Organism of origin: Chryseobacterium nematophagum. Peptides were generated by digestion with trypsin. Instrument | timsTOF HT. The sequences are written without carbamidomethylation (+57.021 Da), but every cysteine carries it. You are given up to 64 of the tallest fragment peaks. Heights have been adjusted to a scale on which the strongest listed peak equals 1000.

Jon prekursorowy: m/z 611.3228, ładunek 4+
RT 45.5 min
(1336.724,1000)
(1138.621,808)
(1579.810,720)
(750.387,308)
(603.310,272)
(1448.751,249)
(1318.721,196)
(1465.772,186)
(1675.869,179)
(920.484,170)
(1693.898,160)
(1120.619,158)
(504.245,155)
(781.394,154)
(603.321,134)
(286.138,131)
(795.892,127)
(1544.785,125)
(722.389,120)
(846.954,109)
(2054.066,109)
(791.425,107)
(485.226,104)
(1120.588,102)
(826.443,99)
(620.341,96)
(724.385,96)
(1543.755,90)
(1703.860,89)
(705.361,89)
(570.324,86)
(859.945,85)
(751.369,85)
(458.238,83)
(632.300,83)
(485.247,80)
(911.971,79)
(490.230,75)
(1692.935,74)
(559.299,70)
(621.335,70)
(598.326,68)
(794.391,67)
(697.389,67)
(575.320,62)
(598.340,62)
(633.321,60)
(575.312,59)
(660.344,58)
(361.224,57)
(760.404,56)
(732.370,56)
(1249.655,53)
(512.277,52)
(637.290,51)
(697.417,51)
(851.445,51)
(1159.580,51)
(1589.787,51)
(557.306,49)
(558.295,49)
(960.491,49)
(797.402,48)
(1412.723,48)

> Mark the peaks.
GLD internal	286.138
y4	485.247
b5	504.245
y9-18^2	512.277
a6	575.320
y5	598.326
b6	603.310
y11^2	620.341
y12-17^2	660.344
y6	697.389
a7	722.389
y13-18^2	724.385
b7-18	732.370
b7	750.387
y14-18^2	781.394
y7	826.443
y15^2	846.954
y16-17^2	911.971
y16^2	920.484
b9-17	960.491
y10-18	1120.619
y10	1138.621
y12-18	1318.721
y12	1336.724
y13-17	1448.751
y13	1465.772
y14	1579.810
y15-17	1675.869
y18	2054.066

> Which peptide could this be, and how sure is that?
FAGLDVFINEPTPSKEVLNHSK (confidence 99%)

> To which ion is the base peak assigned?
What appears at m/z 1336.724 is y12, namely the last 12 residues (PTPSKEVLNHSK), charge 1+.

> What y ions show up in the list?
y4, y5, y6, y7, y10, y11, y12, y13, y14, y15, y16 and y18.

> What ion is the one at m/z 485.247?
What appears at m/z 485.247 is y4, namely the last 4 residues (NHSK), charge 1+.

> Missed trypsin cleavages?
Yes, 1: after K15.